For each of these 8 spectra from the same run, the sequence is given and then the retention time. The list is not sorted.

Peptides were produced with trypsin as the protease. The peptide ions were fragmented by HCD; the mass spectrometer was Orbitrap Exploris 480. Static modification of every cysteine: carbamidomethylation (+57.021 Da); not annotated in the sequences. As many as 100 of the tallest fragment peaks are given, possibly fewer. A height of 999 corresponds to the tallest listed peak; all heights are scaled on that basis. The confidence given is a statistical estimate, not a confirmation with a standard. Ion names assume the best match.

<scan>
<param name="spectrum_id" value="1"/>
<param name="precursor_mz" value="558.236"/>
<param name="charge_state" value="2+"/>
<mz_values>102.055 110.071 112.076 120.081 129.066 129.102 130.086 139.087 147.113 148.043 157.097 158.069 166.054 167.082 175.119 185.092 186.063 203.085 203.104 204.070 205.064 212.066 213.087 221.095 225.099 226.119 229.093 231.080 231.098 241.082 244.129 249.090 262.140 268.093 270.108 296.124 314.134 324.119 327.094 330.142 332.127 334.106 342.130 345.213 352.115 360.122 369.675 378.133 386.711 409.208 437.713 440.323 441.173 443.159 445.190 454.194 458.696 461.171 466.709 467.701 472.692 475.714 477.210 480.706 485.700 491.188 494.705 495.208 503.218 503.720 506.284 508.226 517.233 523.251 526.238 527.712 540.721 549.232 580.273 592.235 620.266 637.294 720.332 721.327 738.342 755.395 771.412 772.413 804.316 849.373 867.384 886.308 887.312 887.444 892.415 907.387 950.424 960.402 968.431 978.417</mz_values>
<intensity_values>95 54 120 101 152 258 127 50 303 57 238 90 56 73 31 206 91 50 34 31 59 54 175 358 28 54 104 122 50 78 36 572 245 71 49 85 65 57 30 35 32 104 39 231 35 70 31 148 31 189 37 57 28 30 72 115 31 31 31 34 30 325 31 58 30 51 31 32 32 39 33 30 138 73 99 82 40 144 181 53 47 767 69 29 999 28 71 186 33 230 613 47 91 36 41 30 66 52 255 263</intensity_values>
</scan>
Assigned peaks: 147.113 is y1 +K, 262.140 is y2 +D, 409.208 is y3 +F, 523.251 is y4 +N, 580.273 is y5 +G, 637.294 is y6 +G, 738.342 is y7 +T, 369.675 is y7^2, 867.384 is y8 +E, 968.431 is y9 +T, 249.090 is b2 +M[+15.9949]T, 378.133 is b3 +E, 129.102 is y1-H2O, 130.086 is y1-NH3, 244.129 is y2-H2O, 620.266 is y6-NH3, 720.332 is y7-H2O, 849.373 is y8-H2O, 950.424 is y9-H2O, 475.714 is y9-H2O^2, 185.092 is b2-CH4SO, 231.080 is b2-H2O, 314.134 is b3-CH4SO, 360.122 is b3-H2O, 461.171 is b4-H2O, 221.095 is a2, 526.238 is parent-CH4SO^2, 549.232 is parent-H2O^2, 203.104 is internal TE-CO, 213.087 is internal TE-H2O, 229.093 is internal GGN, 231.098 is internal TE, 330.142 is internal TGGN, 102.055 is imm. E, 120.081 is imm. F
Proposed peptides:
1) M[+15.9949]TETGGNFDK (0.99)
RT: 10.7 min

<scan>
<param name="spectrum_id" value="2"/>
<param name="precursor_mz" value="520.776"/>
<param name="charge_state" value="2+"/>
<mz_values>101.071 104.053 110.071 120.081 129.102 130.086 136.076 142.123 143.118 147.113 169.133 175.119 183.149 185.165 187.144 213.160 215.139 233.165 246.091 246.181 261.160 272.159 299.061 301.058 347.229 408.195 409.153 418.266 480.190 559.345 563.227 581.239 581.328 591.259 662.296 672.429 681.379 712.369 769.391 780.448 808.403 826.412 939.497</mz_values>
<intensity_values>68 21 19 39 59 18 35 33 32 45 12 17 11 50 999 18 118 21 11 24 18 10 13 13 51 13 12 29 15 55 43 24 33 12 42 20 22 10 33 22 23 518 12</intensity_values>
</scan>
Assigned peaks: 147.113 is y1 +K, 246.181 is y2 +V, 347.229 is y3 +T, 418.266 is y4 +A, 581.328 is y5 +Y, 712.369 is y6 +M, 769.391 is y7 +G, 826.412 is y8 +G, 939.497 is y9 +I, 215.139 is b2 +TI, 272.159 is b3 +G, 129.102 is y1-H2O, 130.086 is y1-NH3, 808.403 is y8-H2O, 187.144 is a2, 246.091 is internal GGM, 409.153 is internal GGMY, 104.053 is imm. M, 136.076 is imm. Y
Proposed peptides:
1) TIGGMYATVK (0.99)
RT: 27.9 min

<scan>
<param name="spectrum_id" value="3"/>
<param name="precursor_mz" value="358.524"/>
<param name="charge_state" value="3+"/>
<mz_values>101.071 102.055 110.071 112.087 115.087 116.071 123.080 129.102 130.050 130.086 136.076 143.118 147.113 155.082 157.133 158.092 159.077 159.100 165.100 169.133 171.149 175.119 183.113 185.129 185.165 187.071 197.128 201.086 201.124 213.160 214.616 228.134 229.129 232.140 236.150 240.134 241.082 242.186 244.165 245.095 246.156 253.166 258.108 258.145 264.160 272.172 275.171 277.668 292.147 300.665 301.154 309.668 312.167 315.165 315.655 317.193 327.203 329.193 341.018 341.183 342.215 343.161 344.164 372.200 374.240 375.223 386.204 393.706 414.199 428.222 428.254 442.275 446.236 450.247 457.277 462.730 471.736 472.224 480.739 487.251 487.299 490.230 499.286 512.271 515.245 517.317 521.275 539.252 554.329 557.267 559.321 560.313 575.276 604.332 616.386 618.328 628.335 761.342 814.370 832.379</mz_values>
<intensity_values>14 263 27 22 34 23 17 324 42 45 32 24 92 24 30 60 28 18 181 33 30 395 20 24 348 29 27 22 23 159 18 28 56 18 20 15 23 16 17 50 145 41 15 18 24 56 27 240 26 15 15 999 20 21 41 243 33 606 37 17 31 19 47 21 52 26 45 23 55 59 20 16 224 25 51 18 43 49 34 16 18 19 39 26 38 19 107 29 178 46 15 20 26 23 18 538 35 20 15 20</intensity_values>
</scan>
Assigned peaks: 175.119 is y1 +R, 246.156 is y2 +A, 317.193 is y3 +A, 159.100 is y3^2, 446.236 is y4 +E, 575.276 is y5 +E, 761.342 is y7 +DA, 832.379 is y8 +A, 480.739 is y9^2 +K, 242.186 is b2 +IK, 428.254 is b4 +AD, 499.286 is b5 +A, 628.335 is b6 +E, 158.092 is y1-NH3, 229.129 is y2-NH3, 428.222 is y4-H2O, 214.616 is y4-H2O^2, 557.267 is y5-H2O, 814.370 is y8-H2O, 471.736 is y9-H2O^2, 472.224 is y9-NH3^2, 258.108 is internal ADA, 315.165 is internal KAD, 386.204 is internal KADA, 102.055 is imm. E, 112.087 is imm. R-NH3
Proposed peptides:
1) IKADAEEAAR (0.99)
RT: 9.0 min

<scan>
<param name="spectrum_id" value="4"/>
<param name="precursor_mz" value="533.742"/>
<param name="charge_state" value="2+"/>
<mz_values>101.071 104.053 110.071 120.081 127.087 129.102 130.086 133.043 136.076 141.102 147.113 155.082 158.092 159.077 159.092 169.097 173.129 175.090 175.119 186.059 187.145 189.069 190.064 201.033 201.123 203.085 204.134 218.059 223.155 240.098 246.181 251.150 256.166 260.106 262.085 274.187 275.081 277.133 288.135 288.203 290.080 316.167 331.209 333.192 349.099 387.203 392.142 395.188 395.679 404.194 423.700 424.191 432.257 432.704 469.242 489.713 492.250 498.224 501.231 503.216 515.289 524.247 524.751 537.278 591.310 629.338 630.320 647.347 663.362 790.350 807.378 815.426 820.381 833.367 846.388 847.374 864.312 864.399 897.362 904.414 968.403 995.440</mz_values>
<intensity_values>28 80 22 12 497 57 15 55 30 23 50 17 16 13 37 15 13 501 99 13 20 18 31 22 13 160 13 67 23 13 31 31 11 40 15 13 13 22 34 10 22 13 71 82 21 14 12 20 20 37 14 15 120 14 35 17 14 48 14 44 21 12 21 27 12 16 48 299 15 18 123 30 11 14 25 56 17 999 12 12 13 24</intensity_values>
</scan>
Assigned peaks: 175.119 is y1 +R, 274.187 is y2 +V, 331.209 is y3 +G, 432.257 is y4 +T, 647.347 is y6 +NT, 807.378 is y7 +C, 404.194 is y7^2, 864.399 is y8 +G, 432.704 is y8^2, 995.440 is y9 +M, 498.224 is y9^2, 203.085 is b2 +AM, 260.106 is b3 +G, 158.092 is y1-NH3, 515.289 is y5-H2O, 629.338 is y6-H2O, 630.320 is y6-NH3, 790.350 is y7-NH3, 395.188 is y7-H2O^2, 395.679 is y7-NH3^2, 846.388 is y8-H2O, 847.374 is y8-NH3, 423.700 is y8-H2O^2, 424.191 is y8-NH3^2, 489.713 is y9-NH3^2, 175.090 is a2, 159.077 is internal TG, 189.069 is internal MG, 190.064 is internal GC-CO, 218.059 is internal GC, 275.081 is internal CN, 349.099 is internal MGC, 104.053 is imm. M, 133.043 is imm. C(cam)
Proposed peptides:
1) AMGCNTTGVR (0.99)
RT: 11.2 min

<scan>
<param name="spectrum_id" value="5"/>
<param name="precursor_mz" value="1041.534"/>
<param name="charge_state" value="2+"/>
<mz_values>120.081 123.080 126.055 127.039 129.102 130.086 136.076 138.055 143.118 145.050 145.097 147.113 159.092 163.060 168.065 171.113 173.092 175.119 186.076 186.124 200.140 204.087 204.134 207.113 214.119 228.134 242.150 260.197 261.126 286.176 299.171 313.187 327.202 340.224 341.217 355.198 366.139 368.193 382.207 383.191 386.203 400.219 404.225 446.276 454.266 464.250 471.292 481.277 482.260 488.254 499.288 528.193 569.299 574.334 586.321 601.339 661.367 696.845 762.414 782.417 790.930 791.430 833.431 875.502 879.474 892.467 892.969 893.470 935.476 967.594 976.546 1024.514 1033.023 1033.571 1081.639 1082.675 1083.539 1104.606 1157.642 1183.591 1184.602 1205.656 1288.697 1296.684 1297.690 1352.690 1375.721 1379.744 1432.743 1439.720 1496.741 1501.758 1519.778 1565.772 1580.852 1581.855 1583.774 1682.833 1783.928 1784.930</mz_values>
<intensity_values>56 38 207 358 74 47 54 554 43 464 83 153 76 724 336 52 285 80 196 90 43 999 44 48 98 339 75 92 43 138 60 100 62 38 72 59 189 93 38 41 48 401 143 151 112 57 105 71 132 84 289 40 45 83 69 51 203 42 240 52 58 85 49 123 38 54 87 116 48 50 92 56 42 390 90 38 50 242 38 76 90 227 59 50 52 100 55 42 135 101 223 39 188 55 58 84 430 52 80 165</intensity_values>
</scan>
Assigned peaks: 147.113 is y1 +K, 260.197 is y2 +L, 446.276 is y3 +W, 574.334 is y4 +Q, 661.367 is y5 +S, 762.414 is y6 +T, 875.502 is y7 +L, 976.546 is y8 +T, 1033.571 is y9 +G, 1104.606 is y10 +A, 1205.656 is y11 +T, 1352.690 is y12 +M[+15.9949], 1439.720 is y13 +S, 1496.741 is y14 +G, 1583.774 is y15 +S, 1682.833 is y16 +V, 173.092 is b2 +TA, 286.176 is b3 +L, 400.219 is b4 +N, 499.288 is b5 +V, 586.321 is b6 +S, 129.102 is y1-H2O, 130.086 is y1-NH3, 1288.697 is y12-CH4SO, 1375.721 is y13-CH4SO, 1432.743 is y14-CH4SO, 1519.778 is y15-CH4SO, 1565.772 is y15-H2O, 382.207 is b4-H2O, 383.191 is b4-NH3, 481.277 is b5-H2O, 482.260 is b5-NH3, 145.097 is a2, 471.292 is a5, 1033.023 is parent-NH3^2, 299.171 is internal ALN, 327.202 is internal LNV, 159.092 is imm. W
Proposed peptides:
1) TALNVSGSM[+15.9949]TAGTLTSQWLK (0.99)
RT: 44.7 min

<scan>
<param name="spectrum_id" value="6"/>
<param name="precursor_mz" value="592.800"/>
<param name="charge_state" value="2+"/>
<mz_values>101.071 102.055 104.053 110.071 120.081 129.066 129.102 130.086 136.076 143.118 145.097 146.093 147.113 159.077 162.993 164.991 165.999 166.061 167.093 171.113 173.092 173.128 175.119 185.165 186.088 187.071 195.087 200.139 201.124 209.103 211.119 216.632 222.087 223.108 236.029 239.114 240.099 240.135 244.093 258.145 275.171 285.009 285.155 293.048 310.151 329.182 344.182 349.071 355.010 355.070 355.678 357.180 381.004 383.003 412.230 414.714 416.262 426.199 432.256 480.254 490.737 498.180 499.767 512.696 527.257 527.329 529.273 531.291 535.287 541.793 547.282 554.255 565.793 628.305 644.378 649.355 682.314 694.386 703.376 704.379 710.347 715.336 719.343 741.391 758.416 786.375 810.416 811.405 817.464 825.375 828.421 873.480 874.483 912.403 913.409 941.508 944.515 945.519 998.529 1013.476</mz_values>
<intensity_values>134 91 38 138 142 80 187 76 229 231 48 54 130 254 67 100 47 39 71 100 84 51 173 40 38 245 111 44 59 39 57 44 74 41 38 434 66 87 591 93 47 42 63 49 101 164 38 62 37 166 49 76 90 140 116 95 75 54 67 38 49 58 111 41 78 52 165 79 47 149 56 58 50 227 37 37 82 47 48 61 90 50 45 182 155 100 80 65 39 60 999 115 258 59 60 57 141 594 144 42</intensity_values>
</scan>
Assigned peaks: 147.113 is y1 +K, 275.171 is y2 +Q, 412.230 is y3 +H, 527.257 is y4 +D, 628.305 is y5 +T, 741.391 is y6 +L, 828.421 is y7 +S, 414.714 is y7^2, 941.508 is y8 +I, 998.529 is y9 +G, 499.767 is y9^2, 535.287 is y10^2 +A, 187.071 is b2 +DA, 244.093 is b3 +G, 357.180 is b4 +I, 129.102 is y1-H2O, 130.086 is y1-NH3, 258.145 is y2-NH3, 810.416 is y7-H2O, 426.199 is b5-H2O, 159.077 is a2, 329.182 is a4, 101.071 is imm. Q, 110.071 is imm. H
Proposed peptides:
1) DAGISLTDHQK (0.99)
RT: 19.2 min

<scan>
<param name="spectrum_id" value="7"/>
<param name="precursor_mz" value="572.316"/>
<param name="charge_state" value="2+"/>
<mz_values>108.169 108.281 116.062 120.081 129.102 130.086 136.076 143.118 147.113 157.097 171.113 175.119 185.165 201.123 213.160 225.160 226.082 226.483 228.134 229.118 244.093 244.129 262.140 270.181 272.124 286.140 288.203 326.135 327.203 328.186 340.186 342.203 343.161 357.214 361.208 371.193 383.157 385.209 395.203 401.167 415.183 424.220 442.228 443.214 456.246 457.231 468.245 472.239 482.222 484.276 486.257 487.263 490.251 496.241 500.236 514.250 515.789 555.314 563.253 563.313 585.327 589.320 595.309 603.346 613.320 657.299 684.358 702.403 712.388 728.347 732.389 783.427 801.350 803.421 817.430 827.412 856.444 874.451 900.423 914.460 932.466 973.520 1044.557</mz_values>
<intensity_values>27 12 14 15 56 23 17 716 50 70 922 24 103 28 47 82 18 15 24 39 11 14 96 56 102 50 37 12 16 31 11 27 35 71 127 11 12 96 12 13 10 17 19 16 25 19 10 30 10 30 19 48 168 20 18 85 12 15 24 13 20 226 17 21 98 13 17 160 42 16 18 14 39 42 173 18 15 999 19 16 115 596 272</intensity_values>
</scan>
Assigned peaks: 147.113 is y1 +K, 262.140 is y2 +D, 361.208 is y3 +V, 490.251 is y4 +E, 589.320 is y5 +V, 702.403 is y6 +I, 817.430 is y7 +D, 874.451 is y8 +G, 973.520 is y9 +V, 487.263 is y9^2, 1044.557 is y10 +A, 171.113 is b2 +VA, 270.181 is b3 +V, 327.203 is b4 +G, 442.228 is b5 +D, 555.314 is b6 +I, 783.427 is b8 +VE, 129.102 is y1-H2O, 130.086 is y1-NH3, 244.129 is y2-H2O, 472.239 is y4-H2O, 856.444 is y8-H2O, 424.220 is b5-H2O, 143.118 is a2, 563.313 is parent-H2O^2, 157.097 is internal VG, 201.123 is internal DI-CO, 228.134 is internal AVG, 229.118 is internal DI, 272.124 is internal VGD, 286.140 is internal GDI, 328.186 is internal DIV, 343.161 is internal AVGD, 385.209 is internal VGDI, 443.214 is internal VEVD, 457.231 is internal DIVE
Proposed peptides:
1) VAVGDIVEVDK (0.99)
Likely co-fragmented peptide: VIEAESLDLR (2+, m/z 572.81): 175.119 is y1, 213.160 is b2, 288.203 is y2, 342.203 is b3, 603.346 is y5, 732.389 is y6, 803.421 is y7, 932.466 is y8
RT: 35.6 min

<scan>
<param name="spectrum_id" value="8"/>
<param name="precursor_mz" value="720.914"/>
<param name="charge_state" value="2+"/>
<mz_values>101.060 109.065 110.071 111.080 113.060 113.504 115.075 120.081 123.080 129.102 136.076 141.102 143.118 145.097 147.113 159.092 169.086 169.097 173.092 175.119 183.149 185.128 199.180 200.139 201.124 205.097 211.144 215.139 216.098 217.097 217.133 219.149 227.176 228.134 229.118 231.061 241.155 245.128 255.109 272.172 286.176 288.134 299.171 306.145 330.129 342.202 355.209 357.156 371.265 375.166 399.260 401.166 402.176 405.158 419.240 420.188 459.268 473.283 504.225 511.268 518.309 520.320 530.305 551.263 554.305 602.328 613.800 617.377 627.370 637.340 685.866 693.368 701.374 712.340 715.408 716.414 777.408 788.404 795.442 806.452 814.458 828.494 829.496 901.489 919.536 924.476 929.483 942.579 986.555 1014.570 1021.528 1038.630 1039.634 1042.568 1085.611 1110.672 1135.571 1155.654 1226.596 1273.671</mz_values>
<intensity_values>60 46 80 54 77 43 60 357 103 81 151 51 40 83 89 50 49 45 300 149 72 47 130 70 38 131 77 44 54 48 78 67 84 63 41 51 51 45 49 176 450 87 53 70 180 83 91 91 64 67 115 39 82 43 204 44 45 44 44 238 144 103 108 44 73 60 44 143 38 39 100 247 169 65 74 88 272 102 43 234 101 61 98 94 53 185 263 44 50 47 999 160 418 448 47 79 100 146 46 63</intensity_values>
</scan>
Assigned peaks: 147.113 is y1 +K, 355.209 is y3 +HA, 554.305 is y5 +AQ, 701.374 is y6 +F, 814.458 is y7 +I, 929.483 is y8 +D, 1042.568 is y9 +L, 1155.654 is y10 +I, 173.092 is b2 +TA, 286.176 is b3 +L, 399.260 is b4 +I, 627.370 is b6 +LD, 129.102 is y1-H2O, 200.139 is y2-H2O, 201.124 is y2-NH3, 145.097 is a2, 371.265 is a4, 342.202 is internal ILD, 110.071 is imm. H, 120.081 is imm. F
Proposed peptides:
1) TALILDIFAQHAK (0.99)
Likely co-fragmented peptide: FGTNPFCVVFPR (2+, m/z 720.86): 175.119 is y1, 205.097 is b2, 272.172 is y2, 306.145 is b3, 419.240 is y3, 420.188 is b4, 518.309 is y4, 617.377 is y5, 777.408 is y6, 924.476 is y7, 1021.528 is y8, 1135.571 is y9
RT: 48.9 min